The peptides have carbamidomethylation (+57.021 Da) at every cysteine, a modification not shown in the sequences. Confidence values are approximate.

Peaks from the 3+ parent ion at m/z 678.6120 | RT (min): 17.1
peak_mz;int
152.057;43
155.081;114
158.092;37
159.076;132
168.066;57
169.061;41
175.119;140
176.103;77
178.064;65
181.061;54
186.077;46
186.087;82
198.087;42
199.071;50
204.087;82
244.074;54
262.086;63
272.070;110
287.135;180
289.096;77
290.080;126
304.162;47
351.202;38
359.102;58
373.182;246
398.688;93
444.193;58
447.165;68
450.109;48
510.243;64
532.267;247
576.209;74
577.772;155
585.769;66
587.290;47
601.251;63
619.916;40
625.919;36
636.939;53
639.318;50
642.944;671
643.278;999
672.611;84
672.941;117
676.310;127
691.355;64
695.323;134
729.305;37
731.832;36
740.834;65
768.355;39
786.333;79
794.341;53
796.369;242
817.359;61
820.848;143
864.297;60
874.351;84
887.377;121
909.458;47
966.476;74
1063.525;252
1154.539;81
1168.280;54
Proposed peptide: TGQCECQP(+15.99)GITGQHCER - uncertain
Measured neutral mass: 2032.814 Da
Fragment matches: 175.119 y1 | 304.162 y2 | 601.251 y4 | 729.305 y5 | 786.333 y6 | 887.377 y7 | 444.193 y7++ | 585.769 y10++ | 794.341 y13++ | 874.351 y14++ | 625.919 y15+++ | 159.076 b2 | 287.135 b3 | 447.165 b4 | 576.209 b5 | 864.297 b7 | 158.092 y1-NH3 | 672.611 precursor-H2O+++ | 672.941 precursor-NH3+++ | 450.109 CEC internal

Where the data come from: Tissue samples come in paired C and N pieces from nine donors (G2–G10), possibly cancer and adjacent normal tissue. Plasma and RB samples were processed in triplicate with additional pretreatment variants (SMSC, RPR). Protease used: trypsin. Fragmentation technique: HCD.